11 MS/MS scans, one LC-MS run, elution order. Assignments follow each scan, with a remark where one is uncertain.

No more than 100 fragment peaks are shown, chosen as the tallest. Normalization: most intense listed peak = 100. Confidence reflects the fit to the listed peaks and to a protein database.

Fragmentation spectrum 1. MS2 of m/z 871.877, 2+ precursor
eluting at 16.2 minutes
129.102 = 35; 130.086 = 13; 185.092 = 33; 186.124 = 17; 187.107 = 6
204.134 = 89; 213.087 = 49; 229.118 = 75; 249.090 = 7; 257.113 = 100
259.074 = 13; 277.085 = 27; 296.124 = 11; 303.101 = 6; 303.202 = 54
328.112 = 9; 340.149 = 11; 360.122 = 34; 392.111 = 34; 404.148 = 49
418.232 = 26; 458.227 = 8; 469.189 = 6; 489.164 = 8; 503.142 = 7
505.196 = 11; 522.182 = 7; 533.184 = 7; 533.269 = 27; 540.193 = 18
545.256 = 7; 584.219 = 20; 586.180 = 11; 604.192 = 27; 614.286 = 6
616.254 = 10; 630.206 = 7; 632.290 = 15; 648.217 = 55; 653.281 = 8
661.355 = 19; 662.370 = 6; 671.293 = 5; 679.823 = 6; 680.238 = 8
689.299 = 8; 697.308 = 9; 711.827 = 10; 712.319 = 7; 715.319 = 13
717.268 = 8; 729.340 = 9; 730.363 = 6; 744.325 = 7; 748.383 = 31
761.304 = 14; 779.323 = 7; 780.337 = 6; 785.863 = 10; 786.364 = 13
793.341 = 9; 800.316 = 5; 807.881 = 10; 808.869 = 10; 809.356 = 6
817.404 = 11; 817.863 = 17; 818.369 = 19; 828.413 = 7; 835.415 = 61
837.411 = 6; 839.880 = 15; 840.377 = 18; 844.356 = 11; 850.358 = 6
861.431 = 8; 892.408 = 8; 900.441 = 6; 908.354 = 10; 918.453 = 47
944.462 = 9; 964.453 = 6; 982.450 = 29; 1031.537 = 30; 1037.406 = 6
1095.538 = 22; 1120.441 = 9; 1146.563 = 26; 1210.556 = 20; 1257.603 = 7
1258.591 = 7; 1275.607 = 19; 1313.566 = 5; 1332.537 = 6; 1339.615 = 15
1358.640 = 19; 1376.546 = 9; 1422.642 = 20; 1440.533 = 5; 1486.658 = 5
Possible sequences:
1. (+42.01)-TEMEDLM(+15.99)SSKDDVGK - highly likely
Ions assigned: y1-H2O = 129.10, y1-NH3 = 130.09, y2-H2O = 186.12, y2-NH3 = 187.11, y2 = 204.13, y3 = 303.20, b3 = 404.15, y4 = 418.23, internal KDDV = 458.23, a4 = 505.20, b4 = 533.18, b5-H2O = 630.21, b5 = 648.22, y6 = 661.36, y7-H2O = 730.36, y7 = 748.38, b6 = 761.30, y8-H2O = 817.40, y8 = 835.42, precursor-CH4SO^2 = 839.88, precursor-CH4SO^2 M+1 = 840.38, b7 = 908.35, y9-CH4SO = 918.45, y9-H2O = 964.45, y9 = 982.45, y10-CH4SO = 1031.54, y10 = 1095.54, y11-CH4SO = 1146.56, y11 = 1210.56, y12-CH4SO = 1275.61, y12 = 1339.62, b12-CH4SO = 1376.55, b12 = 1440.53

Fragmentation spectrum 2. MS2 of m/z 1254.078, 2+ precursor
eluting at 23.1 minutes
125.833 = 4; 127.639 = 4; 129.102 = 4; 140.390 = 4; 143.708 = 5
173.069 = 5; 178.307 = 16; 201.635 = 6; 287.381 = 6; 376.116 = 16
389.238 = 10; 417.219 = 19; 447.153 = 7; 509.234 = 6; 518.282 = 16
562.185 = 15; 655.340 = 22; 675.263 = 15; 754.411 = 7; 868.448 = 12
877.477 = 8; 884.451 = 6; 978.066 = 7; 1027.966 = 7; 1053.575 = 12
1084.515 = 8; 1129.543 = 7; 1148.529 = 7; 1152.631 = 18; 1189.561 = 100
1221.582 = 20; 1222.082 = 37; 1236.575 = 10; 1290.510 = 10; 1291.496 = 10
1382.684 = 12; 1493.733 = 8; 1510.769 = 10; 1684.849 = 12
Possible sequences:
1. ADMEDLM(+15.99)SSKDDVGKNVHELEK with an M+1 precursor - almost certain
Ions assigned: y1-H2O = 129.10, internal DME = 376.12, y3 = 389.24, b4 = 447.15, internal HELE = 509.23, y4 = 518.28, b5 = 562.19, y5 = 655.34, b6 = 675.26, y6 = 754.41, y7 = 868.45, y9 = 1053.58, y10 = 1152.63, b12-CH4SO = 1290.51, y12 = 1382.68, y13 = 1510.77, y15 = 1684.85

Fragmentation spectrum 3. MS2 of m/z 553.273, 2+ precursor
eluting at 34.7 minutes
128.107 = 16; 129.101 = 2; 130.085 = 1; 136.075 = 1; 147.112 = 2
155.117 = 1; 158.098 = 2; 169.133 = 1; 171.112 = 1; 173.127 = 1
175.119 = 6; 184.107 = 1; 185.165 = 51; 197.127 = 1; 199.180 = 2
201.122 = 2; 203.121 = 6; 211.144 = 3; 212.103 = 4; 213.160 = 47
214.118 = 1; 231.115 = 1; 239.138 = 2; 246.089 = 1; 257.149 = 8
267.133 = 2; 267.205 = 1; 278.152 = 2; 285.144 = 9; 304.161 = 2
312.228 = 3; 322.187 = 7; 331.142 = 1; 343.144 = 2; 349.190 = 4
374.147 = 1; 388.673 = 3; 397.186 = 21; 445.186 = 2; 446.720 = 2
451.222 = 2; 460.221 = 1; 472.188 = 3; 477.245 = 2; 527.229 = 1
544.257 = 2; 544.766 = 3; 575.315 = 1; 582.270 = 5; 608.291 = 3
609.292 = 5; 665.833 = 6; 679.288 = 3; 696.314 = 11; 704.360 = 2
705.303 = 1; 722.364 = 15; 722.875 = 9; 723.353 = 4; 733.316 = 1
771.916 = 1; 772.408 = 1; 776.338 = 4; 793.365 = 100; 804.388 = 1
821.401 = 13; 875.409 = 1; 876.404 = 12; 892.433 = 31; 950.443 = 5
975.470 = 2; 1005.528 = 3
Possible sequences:
1. (+42.01)-LEVNMQAMK - more likely than not
Ions assigned: a1 = 128.11, y1-H2O = 129.10, y1-NH3 = 130.09, y1 = 147.11, a2 = 257.15, b2-H2O = 267.13, y2 = 278.15, b2 = 285.14, y3 = 349.19, y4-NH3 = 460.22, y4 = 477.25, precursor-NH3^2 = 544.77, y5 = 608.29, y6-NH3 = 705.30, y7 = 821.40, y8 = 950.44

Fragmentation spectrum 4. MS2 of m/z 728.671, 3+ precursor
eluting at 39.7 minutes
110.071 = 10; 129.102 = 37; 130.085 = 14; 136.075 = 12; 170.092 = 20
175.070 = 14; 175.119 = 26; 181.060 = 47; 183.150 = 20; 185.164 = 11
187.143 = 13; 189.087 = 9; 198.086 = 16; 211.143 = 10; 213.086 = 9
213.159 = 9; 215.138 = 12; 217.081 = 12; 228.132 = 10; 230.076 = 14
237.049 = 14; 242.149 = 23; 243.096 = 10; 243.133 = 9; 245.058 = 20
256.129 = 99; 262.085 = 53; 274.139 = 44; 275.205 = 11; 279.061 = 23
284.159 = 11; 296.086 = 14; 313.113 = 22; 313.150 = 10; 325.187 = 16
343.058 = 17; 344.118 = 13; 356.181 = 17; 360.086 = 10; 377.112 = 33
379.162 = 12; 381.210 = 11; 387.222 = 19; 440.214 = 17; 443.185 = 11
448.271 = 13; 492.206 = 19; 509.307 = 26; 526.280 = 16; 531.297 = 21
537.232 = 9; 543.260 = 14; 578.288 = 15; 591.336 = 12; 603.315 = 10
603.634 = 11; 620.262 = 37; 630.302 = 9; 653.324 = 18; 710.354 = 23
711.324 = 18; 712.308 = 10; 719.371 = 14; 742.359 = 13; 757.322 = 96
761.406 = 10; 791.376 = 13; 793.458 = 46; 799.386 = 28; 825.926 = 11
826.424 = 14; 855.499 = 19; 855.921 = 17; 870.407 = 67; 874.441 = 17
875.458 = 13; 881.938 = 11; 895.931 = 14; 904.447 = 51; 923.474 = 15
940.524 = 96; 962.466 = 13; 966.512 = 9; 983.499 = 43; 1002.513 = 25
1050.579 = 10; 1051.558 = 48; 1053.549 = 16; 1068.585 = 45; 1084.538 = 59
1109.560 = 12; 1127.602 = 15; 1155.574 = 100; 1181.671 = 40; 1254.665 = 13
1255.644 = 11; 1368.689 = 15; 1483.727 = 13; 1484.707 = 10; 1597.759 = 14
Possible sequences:
1. NM(+15.99)DPLNDNVATLLHQSS(+27.99)DR - about even
2. NM(+15.99)DPLNDNVATLLHQS(+27.99)SDR - about even
Ions assigned, assuming the first: immonium H = 110.07, y1 = 175.12, b2-CH4SO = 198.09, b2-NH3 = 245.06, b2 = 262.09, b3-CH4SO = 313.11, internal PLN = 325.19, internal NDN = 344.12, b3-NH3 = 360.09, b3 = 377.11, y6^2 = 379.16, internal DPLN = 440.21, internal NDNV = 443.19, y4 = 492.21, y10^2 = 578.29, y5 = 620.26, internal PLNDNV = 653.32, y13^2 = 742.36, y6 = 757.32, y14^2 = 799.39, y15^2 = 855.92, y7 = 870.41, y16-NH3^2 = 895.93, y16^2 = 904.45, y8 = 983.50, y9 = 1084.54, y10 = 1155.57, y12 = 1368.69, y13 = 1483.73, y14 = 1597.76

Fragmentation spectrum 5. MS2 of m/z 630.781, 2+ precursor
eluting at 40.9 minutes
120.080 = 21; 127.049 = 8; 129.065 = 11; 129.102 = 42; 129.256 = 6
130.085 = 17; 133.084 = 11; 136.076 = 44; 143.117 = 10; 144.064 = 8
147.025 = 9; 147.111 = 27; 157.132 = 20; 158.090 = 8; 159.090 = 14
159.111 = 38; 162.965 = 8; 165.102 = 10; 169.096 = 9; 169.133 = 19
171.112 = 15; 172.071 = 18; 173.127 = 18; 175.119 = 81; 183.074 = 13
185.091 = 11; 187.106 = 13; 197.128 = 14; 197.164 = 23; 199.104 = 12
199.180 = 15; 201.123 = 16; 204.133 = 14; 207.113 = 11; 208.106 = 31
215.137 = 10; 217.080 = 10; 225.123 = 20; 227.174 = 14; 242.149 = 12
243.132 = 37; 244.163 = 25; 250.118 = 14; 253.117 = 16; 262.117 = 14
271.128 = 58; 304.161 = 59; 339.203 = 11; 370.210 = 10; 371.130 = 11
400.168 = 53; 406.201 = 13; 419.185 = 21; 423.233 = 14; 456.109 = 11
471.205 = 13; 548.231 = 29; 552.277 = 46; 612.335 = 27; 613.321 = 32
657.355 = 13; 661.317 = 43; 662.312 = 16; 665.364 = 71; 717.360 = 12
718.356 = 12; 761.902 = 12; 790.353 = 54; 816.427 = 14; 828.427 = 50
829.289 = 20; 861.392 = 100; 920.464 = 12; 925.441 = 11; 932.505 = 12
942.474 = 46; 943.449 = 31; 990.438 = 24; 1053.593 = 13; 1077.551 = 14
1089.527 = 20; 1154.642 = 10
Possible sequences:
1. (+27.99)-ELEAELEDER - highly likely
Ions assigned: y1-NH3 = 158.09, y1 = 175.12, a2 = 243.13, b2-H2O = 253.12, b2 = 271.13, y2 = 304.16, b3 = 400.17, y3 = 419.19, b4 = 471.21, y4 = 548.23, y5 = 661.32, y6 = 790.35, y7 = 861.39, y8 = 990.44

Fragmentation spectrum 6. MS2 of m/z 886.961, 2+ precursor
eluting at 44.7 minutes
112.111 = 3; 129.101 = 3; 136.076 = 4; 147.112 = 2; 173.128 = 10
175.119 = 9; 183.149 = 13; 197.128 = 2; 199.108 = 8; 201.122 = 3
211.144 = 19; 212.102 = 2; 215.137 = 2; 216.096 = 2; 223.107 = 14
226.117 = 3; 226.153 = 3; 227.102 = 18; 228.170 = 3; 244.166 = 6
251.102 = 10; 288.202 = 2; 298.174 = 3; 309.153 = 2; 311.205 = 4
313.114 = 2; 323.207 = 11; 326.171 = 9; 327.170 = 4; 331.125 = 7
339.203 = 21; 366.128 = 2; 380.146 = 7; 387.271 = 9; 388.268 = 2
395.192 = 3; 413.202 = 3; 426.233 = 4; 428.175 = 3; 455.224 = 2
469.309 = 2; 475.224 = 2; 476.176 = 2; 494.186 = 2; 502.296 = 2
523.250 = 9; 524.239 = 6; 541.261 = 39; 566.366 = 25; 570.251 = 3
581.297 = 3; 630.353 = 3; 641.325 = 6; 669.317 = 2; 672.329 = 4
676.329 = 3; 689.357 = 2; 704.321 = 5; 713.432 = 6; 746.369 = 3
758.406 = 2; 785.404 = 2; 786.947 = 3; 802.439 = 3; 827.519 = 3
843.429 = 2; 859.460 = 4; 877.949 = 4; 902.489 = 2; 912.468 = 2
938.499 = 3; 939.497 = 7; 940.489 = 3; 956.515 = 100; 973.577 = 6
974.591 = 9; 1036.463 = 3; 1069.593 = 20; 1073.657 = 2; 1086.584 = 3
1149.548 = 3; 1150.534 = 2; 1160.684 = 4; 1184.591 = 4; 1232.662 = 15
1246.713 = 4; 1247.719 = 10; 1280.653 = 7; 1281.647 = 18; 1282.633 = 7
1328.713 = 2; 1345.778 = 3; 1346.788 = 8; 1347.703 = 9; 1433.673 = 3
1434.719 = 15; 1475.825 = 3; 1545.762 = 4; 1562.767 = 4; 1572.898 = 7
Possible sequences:
1. (+26.02)-IAQSDYIPTQQDVLR - highly likely
Ions assigned: a1 = 112.11, immonium Y = 136.08, y1 = 175.12, a2 = 183.15, internal PT = 199.11, b2 = 211.14, internal QS = 216.10, y2 = 288.20, a3 = 311.21, internal QSD-H2O = 313.11, internal QSD = 331.13, b3 = 339.20, internal SDY = 366.13, y3 = 387.27, b4 = 426.23, internal PTQQ = 455.22, internal QSDY = 494.19, y4 = 502.30, b5-H2O = 523.25, b5-NH3 = 524.24, b5 = 541.26, internal PTQQD = 570.25, y5 = 630.35, internal PTQQDV = 669.32, a6 = 676.33, b6 = 704.32, y6 = 758.41, y7 = 859.46, precursor-H2O^2 = 877.95, y8-H2O = 938.50, y8-NH3 = 939.50, y8 = 956.52, y9 = 1069.59, y10 = 1232.66, y11 = 1347.70, y12 = 1434.72, y13-NH3 = 1545.76, y13 = 1562.77

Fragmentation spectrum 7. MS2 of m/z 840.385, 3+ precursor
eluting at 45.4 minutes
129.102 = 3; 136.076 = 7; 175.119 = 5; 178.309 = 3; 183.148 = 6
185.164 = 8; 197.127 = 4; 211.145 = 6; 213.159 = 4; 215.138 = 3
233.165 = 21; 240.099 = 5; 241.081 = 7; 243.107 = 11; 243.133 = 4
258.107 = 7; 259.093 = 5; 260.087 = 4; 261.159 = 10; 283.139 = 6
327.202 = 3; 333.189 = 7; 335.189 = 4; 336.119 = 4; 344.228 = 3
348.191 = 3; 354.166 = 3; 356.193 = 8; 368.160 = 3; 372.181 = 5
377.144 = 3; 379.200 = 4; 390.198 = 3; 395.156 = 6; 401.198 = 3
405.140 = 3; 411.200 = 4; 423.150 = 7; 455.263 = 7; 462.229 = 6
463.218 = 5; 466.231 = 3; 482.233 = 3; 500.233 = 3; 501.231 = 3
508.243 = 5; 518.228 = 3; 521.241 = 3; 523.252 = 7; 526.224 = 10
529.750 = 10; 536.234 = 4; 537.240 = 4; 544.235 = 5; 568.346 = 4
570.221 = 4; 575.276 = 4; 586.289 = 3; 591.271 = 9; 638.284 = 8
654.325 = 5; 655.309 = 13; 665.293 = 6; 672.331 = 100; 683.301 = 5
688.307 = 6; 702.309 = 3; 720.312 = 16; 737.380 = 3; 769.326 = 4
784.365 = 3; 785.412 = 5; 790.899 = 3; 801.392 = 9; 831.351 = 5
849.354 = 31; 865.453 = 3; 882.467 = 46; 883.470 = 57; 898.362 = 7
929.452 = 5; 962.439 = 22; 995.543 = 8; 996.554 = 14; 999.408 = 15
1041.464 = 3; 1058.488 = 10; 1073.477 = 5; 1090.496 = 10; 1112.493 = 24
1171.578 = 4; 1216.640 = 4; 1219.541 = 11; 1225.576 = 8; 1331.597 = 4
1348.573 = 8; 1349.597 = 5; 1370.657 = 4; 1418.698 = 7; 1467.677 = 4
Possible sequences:
1. (+42.01)-KM(+15.99)QQNIQELEEQLEEEESAR - about even
2. K(+42.01)M(+15.99)QQNIQELEEQLEEEESAR - less likely
Ions assigned, assuming the first: y1 = 175.12, y3 = 333.19, internal QNI = 356.19, b6^2 = 401.20, y4 = 462.23, internal QELE = 500.23, b8-NH3^2 = 521.24, b8^2 = 529.75, y9-NH3^2 = 537.24, b9^2 = 586.29, y5 = 591.27, b5 = 688.31, y6-H2O = 702.31, y6 = 720.31, b6-NH3 = 784.37, b6 = 801.39, y7-H2O = 831.35, y7 = 849.35, b7-CH4SO = 865.45, b7 = 929.45, y8 = 962.44, b8-NH3 = 1041.46, b8 = 1058.49, y9-NH3 = 1073.48, y9 = 1090.50, b9 = 1171.58, y10 = 1219.54, y11 = 1348.57

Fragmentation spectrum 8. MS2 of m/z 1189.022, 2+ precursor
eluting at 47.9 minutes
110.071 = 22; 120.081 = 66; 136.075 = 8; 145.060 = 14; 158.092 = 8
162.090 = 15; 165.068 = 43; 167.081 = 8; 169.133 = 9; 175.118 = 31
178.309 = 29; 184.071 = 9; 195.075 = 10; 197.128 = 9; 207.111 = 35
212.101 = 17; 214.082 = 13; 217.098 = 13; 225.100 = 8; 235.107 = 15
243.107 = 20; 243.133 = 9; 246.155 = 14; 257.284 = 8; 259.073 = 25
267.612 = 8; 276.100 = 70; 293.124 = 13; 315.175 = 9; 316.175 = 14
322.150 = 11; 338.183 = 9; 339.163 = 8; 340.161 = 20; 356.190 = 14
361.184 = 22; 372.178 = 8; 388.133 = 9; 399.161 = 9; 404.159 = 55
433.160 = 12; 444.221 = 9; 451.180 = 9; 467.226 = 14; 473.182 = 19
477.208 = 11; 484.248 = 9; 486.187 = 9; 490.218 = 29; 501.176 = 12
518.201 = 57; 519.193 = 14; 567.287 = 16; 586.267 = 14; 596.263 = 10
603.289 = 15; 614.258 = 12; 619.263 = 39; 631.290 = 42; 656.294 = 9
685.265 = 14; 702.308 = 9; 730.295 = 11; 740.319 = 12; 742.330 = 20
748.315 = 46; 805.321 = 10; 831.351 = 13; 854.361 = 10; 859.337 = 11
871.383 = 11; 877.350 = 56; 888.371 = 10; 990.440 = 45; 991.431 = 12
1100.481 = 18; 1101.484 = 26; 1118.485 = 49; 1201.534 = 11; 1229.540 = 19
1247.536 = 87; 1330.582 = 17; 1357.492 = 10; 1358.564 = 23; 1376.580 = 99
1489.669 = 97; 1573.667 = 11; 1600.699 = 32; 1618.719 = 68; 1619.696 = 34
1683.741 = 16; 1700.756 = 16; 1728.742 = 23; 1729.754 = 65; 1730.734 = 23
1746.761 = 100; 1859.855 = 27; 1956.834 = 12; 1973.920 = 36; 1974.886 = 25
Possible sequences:
1. M(+15.99)QQNIQELEEQLEEEES(+27.99)AR - highly likely
Ions assigned: y1-NH3 = 158.09, y1 = 175.12, b2-CH4SO = 212.10, internal QN = 243.11, internal EL = 243.13, y2 = 246.16, b2-NH3 = 259.07, b2 = 276.10, b3-CH4SO = 340.16, internal QNI = 356.19, y3 = 361.18, internal ELE = 372.18, internal EEE = 388.13, b3 = 404.16, internal QQNI = 484.25, y4 = 490.22, b4-NH3 = 501.18, b4 = 518.20, b5-CH4SO = 567.29, a5 = 603.29, b5-NH3 = 614.26, y5 = 619.26, b5 = 631.29, y6-H2O = 730.30, b6-NH3 = 742.33, y6 = 748.32, y7-H2O = 859.34, y7 = 877.35, b7 = 888.37, y8 = 990.44, y9-H2O = 1100.48, y9-NH3 = 1101.48, y9 = 1118.49, y10-H2O = 1229.54, y10 = 1247.54, y11-H2O = 1358.56, y11 = 1376.58, y12 = 1489.67, y13-H2O = 1600.70, y13 = 1618.72, y14-H2O = 1728.74, y14-NH3 = 1729.75, y14 = 1746.76, y15 = 1859.86, y16-NH3 = 1956.83, y16 = 1973.92

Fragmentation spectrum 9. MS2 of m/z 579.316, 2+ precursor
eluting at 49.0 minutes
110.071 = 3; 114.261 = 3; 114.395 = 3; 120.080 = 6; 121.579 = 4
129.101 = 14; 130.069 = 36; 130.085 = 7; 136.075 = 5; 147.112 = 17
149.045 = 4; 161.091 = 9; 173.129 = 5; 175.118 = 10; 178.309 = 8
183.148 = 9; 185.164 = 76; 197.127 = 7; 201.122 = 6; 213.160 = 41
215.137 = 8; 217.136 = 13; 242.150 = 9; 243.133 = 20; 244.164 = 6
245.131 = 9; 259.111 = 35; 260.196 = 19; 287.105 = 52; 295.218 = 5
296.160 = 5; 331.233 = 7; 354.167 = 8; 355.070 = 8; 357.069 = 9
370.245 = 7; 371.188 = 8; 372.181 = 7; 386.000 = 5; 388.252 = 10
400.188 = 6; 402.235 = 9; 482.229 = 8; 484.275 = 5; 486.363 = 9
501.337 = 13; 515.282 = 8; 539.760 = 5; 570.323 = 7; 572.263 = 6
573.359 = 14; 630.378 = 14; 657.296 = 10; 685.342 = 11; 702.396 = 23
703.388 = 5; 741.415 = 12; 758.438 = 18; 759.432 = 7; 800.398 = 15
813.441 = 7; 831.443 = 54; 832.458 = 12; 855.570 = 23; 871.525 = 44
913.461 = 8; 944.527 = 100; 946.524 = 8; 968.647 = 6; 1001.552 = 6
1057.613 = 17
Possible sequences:
1. (+26.02)-MELQEIQLK - about even
2. (+26.02)-MEIQEIQLK - about even
Ions assigned, assuming the first: y1-H2O = 129.10, a1 = 130.07, y1-NH3 = 130.09, y1 = 147.11, a2 = 259.11, y2 = 260.20, b2 = 287.11, y3-H2O = 370.25, internal ELQ = 371.19, y3 = 388.25, b3 = 400.19, internal LQEI = 484.28, y4 = 501.34, y5 = 630.38, b5 = 657.30, y6-NH3 = 741.42, y6 = 758.44, y7 = 871.53

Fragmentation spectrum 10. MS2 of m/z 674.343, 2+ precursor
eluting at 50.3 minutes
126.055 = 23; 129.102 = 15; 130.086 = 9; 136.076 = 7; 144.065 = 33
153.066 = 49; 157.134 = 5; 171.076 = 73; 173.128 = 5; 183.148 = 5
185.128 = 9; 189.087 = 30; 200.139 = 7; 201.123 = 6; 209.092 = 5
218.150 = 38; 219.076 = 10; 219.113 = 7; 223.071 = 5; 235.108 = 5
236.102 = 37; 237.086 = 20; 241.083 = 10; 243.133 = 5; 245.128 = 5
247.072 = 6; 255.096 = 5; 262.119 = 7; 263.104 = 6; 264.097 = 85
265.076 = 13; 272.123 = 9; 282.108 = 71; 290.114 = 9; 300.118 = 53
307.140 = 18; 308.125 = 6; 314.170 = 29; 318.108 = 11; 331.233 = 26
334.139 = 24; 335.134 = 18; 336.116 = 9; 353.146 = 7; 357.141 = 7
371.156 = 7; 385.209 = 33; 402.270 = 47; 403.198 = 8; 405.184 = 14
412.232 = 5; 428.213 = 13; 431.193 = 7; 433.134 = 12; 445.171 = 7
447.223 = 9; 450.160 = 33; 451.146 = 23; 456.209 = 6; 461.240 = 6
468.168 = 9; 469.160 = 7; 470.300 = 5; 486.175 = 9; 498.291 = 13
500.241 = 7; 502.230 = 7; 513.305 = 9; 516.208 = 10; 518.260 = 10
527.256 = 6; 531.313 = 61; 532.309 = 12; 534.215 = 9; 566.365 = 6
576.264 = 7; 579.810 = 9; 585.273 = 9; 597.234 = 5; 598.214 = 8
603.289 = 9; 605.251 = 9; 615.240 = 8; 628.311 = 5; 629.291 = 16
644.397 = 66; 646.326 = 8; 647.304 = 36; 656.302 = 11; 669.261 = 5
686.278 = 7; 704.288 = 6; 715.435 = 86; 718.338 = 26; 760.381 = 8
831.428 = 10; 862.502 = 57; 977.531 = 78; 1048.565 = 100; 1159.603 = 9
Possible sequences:
1. (+42.01)-EQADFAIEALAK - about even
2. (+42.01)-EQADFALEALAK - about even
Ions assigned, assuming the first: y1-H2O = 129.10, y1-NH3 = 130.09, a1 = 144.07, internal AI-CO = 157.13, internal AI = 185.13, y2-H2O = 200.14, y2-NH3 = 201.12, y2 = 218.15, internal FA = 219.11, internal DF-CO = 235.11, internal IE = 243.13, internal DF = 263.10, a2 = 272.12, b2-H2O = 282.11, b2 = 300.12, internal AIE = 314.17, y3 = 331.23, internal ADF = 334.14, b3-H2O = 353.15, b3 = 371.16, internal AIEA = 385.21, y4 = 402.27, internal DFAI = 447.22, internal FAIE = 461.24, b4-H2O = 468.17, b4-NH3 = 469.16, y5-H2O = 513.31, y5 = 531.31, y11-H2O^2 = 579.81, b5-H2O = 615.24, y6 = 644.40, b6-H2O = 686.28, b6 = 704.29, y7 = 715.44, y8 = 862.50, y9 = 977.53, y10 = 1048.57, y11-NH3 = 1159.60

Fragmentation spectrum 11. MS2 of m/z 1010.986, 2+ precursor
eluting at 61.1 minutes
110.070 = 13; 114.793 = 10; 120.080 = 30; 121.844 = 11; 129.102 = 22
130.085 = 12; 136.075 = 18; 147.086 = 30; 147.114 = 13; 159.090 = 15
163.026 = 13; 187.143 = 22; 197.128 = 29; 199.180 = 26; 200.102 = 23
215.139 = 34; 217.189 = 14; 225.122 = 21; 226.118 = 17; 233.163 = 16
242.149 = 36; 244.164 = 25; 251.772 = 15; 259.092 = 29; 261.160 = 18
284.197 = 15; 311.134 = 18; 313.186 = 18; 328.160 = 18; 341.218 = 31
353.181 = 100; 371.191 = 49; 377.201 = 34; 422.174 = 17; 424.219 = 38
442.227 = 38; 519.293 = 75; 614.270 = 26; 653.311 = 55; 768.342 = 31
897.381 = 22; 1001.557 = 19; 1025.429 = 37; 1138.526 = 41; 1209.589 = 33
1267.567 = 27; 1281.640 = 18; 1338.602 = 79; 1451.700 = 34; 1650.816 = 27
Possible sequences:
1. ELQAQIAELQEDFESE(+14.02)K - highly likely
Ions assigned: immonium F = 120.08, y1-H2O = 129.10, y1-NH3 = 130.09, y1 = 147.11, internal QA = 200.10, a2 = 215.14, b2-H2O = 225.12, internal LQ = 242.15, internal LQA = 313.19, internal QAQ = 328.16, b3-H2O = 353.18, b3 = 371.19, y3 = 377.20, b4-H2O = 424.22, b4 = 442.23, y5 = 653.31, y6 = 768.34, y7 = 897.38, y8 = 1025.43, y9 = 1138.53, y10 = 1267.57, y11 = 1338.60, y12 = 1451.70

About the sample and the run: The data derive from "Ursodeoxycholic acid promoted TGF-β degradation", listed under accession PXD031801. The sample is from Mus musculus. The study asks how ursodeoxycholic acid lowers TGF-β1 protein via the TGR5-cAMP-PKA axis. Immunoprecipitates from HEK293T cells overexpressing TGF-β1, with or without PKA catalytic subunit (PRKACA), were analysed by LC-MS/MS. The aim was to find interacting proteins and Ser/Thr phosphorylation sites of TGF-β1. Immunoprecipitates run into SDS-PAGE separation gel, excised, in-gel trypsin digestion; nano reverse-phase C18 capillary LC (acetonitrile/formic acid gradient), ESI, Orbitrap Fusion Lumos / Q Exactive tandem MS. Protease used: trypsin. Setup: Orbitrap Fusion Lumos, HCD.